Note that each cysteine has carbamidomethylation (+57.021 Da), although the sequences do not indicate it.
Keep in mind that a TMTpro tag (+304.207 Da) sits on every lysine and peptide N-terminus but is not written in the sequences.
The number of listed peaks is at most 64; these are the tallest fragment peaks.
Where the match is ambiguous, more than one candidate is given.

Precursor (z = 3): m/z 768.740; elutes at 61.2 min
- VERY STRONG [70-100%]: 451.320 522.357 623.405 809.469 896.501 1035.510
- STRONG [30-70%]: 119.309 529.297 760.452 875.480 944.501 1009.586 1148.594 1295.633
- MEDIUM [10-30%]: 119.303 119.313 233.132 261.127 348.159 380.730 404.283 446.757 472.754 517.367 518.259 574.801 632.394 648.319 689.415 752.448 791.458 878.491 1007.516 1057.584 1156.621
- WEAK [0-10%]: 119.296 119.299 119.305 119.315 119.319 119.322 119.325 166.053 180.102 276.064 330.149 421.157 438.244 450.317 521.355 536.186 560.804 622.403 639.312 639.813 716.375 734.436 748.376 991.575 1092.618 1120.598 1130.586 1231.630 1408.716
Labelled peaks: 233.132 [internal IM[Oxidation]-28]; 261.127 [internal IM[Oxidation]]; 276.064 [internal DC]; 330.149 [internal M[Oxidation]LS-18]; 348.159 [internal M[Oxidation]LS]; 404.283 [b1]; 421.157 [internal CIM[Oxidation]]; 451.320 [y1]; 517.367 [b2]; 522.357 [y2]; 536.186 [internal DCIM[Oxidation]]; 623.405 [y3]; 632.394 [b3]; 689.415 [b4]; 734.436 [y4-18]; 752.448 [y4]; 760.452 [b5]; 791.458 [y5-18]; 809.469 [y5]; 875.480 [b6]; 878.491 [y6-18]; 896.501 [y6]; 991.575 [y7-18]; 1007.516 [a7]; 1009.586 [y7]; 1035.510 [b7]; 1092.618 [y8-64]; 1120.598 [a8]; 1130.586 [b8-18]; 1148.594 [b8]; 1156.621 [y8]; 1231.630 [b9-64]; 1295.633 [b9]; 1408.716 [b10]
Proposed peptide: VLDGADCIM[Oxidation]LSGETAK
How sure: 99%
Other possibilities: none in contention
Modifications: oxidation on M9
Molecular formula: C85[13C]14H168N20[15N]4O33S2
Intensity explained: 73%
Bond coverage: 15 of 15
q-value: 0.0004
Measured neutral mass: 2303.198 Da

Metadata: The sample is from Mus musculus. Digestion was done with trypsin. Fragmented using HCD.